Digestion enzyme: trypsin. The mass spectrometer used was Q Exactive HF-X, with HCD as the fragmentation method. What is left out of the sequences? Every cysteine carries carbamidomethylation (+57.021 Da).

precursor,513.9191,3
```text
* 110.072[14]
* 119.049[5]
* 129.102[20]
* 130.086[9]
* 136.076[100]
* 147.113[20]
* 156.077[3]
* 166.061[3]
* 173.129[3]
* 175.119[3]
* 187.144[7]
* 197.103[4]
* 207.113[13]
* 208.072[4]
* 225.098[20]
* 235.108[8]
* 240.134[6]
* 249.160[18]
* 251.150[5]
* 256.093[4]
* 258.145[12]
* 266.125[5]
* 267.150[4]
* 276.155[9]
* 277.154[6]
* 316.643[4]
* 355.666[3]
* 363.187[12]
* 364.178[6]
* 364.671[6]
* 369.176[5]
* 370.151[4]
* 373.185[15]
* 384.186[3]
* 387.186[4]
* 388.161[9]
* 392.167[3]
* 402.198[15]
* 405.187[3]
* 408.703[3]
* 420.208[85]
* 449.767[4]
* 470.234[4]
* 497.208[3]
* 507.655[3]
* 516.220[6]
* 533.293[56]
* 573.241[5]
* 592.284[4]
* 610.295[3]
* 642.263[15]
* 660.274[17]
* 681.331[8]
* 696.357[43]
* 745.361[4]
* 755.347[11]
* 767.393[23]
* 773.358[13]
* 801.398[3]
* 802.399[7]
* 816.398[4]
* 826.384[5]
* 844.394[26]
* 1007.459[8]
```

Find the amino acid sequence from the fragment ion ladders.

Neutral precursor mass: 1538.735 Da, from m/z 513.9191 at charge 3+.

y-ion series, C-terminus onward, starting at 19.018 (water plus a proton):
y1 147.113: +128.095 = K
y2 276.155: +129.042 = E
y3 363.187: +87.032 = S
y4 420.208: +57.021 = G
y5 533.293: +113.085 = L/I
y6 696.357: +163.064 = Y
y7 767.393: +71.036 = A
Gap between the last y ion and the whole peptide (MH+): 772.35 = an unread stretch

b ladder as read from the N-terminus, with a proton (1.007) as the base:
b ion 388.161: +387.154 = an unread stretch
b ion 516.220: +128.059 = Q
b ion 573.241: +57.021 = G
b ion 660.274: +87.033 = S
b ion 773.358: +113.084 = L/I
b ion 844.394: +71.036 = A
b ion 1007.459: +163.065 = Y

Putting the steps together: [387.154]QGSLAYLGSEK. This is not a full sequence. Mass does not tell L from I, so L stands for either.

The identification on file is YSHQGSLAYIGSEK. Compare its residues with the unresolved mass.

- YSH: calculated 387.154, observed 387.154
Total: 1538.737 Da calculated, 1538.735 Da from the precursor.

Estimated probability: 99%
Labelled peaks: 110.072: H immonium, 129.102: y1-H2O+, 130.086: y1-NH3+, 136.076: Y immonium, 147.113: y1+, 197.103: SH-CO internal, 207.113: AY-CO internal, 225.098: SH internal, 235.108: AY internal, 249.160: YI-CO internal, 258.145: y2-H2O+, 266.125: HQ internal, 267.150: y5++, 276.155: y2+, 277.154: YI internal, 363.187: y3+, 370.151: b3-H2O+, 387.186: b7++, 388.161: b3+, 402.198: y4-H2O+, 420.208: y4+, 516.220: b4+, 533.293: y5+, 573.241: b5+, 642.263: b6-H2O+, 660.274: b6+, 696.357: y6+, 745.361: a7+, 755.347: b7-H2O+, 767.393: y7+, 773.358: b7+, 816.398: a8+, 826.384: b8-H2O+, 844.394: b8+, 1007.459: b9+